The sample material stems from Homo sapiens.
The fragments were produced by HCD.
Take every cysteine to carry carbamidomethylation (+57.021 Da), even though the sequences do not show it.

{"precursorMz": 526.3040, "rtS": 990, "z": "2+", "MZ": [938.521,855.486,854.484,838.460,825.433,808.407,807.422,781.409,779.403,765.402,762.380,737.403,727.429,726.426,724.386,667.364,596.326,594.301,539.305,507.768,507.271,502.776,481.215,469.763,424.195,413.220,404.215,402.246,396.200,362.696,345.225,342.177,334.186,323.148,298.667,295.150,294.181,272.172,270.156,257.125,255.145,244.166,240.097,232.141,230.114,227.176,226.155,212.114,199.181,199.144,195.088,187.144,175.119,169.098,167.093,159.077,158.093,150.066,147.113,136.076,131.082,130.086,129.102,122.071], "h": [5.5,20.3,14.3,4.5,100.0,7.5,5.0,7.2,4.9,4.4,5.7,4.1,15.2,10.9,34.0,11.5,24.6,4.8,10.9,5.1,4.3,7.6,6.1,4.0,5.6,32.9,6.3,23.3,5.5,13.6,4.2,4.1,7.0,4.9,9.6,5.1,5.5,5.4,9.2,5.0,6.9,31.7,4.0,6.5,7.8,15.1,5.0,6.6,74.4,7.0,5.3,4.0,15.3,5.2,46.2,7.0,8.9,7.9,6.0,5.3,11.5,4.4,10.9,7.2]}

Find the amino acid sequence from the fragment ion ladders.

Neutral mass 1050.593 Da (precursor m/z 526.3040, 2+).

We read the y series from the C-terminus, starting from water plus a proton (19.018):
y1 175.119: +156.101 = R
y2 232.141: +57.022 = G
y3 345.225: +113.084 = L/I
y4 402.246: +57.021 = G
y5 539.305: +137.059 = H
y6 596.326: +57.021 = G
y7 667.364: +71.038 = A
y8 724.386: +57.022 = G
y9 825.433: +101.047 = T
y10 938.521: +113.088 = L/I
Gap between the last y ion and the whole peptide (MH+): 113.08 = L/I

So the match is LITGAGHGIGR, and its mass works out to 1050.593 Da. Telling L from I takes more than these masses.

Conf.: 0.99
Ions assigned: 825.433 -> y9, 199.181 -> a2, 167.093 -> int(GH-28), 724.386 -> y8, 413.220 -> y9^2+, 596.326 -> y6, 402.246 -> y4, 175.119 -> y1, 227.176 -> b2, 362.696 -> y8^2+, 131.082 -> int(TG-28), 667.364 -> y7, 539.305 -> y5, 298.667 -> y6^2+, 270.156 -> y5^2+, 158.093 -> y1-17, 230.114 -> int(TGA), 808.407 -> y9-17, 159.077 -> int(TG), 334.186 -> y7^2+, 232.141 -> y2, 404.215 -> y9-18^2+, 938.521 -> y10, 195.088 -> int(GH), 807.422 -> y9-18, 323.148 -> int(GAGH), 345.225 -> y3, 469.763 -> y10^2+